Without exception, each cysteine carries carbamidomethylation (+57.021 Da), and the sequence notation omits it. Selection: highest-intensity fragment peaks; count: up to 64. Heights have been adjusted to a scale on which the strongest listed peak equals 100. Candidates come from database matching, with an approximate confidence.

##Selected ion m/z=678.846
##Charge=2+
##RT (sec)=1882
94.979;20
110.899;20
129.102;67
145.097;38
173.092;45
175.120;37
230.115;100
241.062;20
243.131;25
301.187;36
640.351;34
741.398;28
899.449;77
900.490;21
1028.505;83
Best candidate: TAGVEGTTGIGHTR (prob. 0.90)
PTMs: none
Matched intensity: 56%
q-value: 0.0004
From protein: Glutamine--fructose-6-phosphate aminotransferase [isomerizing] (glmS, Q97SQ9)
Protein positions: 58-71
Species: Streptococcus pneumoniae
Measured neutral mass: 1355.677 Da
Order not fixed by the main ion series: T1-A2, E5-T7, G9-T13
Fragment annotation: a2 at 145.097, b2 at 173.092, y1 at 175.120, b3 at 230.115, y6 at 640.351, y7 at 741.398, y10 at 1028.505

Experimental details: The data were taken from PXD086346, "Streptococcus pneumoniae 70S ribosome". The sample under study is from Streptococcus pneumoniae TIGR4. Recorded for this sample: strain: TIGR4; material: purified 70S ribosome; extract: in-gel trypsin digest, three gel slices. Protease for the digest: trypsin. Which instrument? Q Exactive HF.